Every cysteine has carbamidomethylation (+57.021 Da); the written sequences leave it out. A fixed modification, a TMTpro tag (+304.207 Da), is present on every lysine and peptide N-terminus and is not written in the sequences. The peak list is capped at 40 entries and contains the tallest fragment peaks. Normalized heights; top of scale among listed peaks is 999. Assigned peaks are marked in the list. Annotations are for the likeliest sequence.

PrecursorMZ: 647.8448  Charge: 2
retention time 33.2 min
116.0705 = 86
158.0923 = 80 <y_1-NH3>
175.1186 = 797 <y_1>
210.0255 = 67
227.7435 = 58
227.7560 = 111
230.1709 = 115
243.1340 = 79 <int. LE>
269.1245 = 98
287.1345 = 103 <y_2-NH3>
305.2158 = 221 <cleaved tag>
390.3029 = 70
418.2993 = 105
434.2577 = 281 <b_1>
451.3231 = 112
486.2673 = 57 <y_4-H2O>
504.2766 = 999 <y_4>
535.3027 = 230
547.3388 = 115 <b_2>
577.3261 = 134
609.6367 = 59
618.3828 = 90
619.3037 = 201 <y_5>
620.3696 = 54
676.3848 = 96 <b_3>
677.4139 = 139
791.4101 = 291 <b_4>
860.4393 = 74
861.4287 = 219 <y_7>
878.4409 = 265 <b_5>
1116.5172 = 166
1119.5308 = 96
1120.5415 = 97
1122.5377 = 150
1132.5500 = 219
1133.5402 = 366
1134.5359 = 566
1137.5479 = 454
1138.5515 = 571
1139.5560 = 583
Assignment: ELEDSLER, 99%
PTMs: only the fixed ones
Monoisotopic mass: 1293.6737 Da
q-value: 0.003
Protein match: Huntingtin-interacting protein 1 (HIP1, O00291)
Residues: 512-519
Protein's organism: Homo sapiens
Order taken from the database: L6-E7

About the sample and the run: This one is from Homo sapiens. The sample: material: cells. Protein cleavage by trypsin. The technique used to fragment the peptides was HCD.